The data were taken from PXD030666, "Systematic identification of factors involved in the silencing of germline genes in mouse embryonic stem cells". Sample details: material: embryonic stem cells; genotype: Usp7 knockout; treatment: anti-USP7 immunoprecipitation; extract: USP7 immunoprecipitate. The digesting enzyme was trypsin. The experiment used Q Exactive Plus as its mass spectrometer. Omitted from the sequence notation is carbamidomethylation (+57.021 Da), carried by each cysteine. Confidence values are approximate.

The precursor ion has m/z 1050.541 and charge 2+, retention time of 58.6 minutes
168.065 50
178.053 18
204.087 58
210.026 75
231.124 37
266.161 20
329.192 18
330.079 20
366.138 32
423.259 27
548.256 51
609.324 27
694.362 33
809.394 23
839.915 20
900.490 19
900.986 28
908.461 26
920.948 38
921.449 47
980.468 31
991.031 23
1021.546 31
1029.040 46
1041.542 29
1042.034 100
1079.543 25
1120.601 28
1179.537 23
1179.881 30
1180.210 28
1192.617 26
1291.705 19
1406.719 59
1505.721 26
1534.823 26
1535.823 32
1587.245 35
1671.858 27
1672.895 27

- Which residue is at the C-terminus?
  K, lysine.

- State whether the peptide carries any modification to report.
  Negative.

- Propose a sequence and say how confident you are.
  NADKHKDVIVNQEGEYIK (prob. 0.99)

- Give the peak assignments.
  int. KH 266.161 | y3+ 423.259 | b5-H2O+ 548.256 | y5+ 609.324 | b6+ 694.362 | b7+ 809.394 | y15++ 900.490 | y15++ isotope 900.986 | b8+ 908.461 | b16++ 920.948 | b16++ isotope 921.449 | y8+ 980.468 | b9+ 1021.546 | parent-H2O++ 1041.542 | parent-NH3++ 1042.034 | y9+ 1079.543 | b10+ 1120.601 | y10+ 1192.617 | y11+ 1291.705 | y12+ 1406.719 | y13+ 1534.823 | y13+ isotope 1535.823 | y14+ 1671.858

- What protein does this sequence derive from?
  Isoform 2 of Echinoderm microtubule-associated protein-like 4 (Eml4, Q3UMY5-2), residues 153 to 170.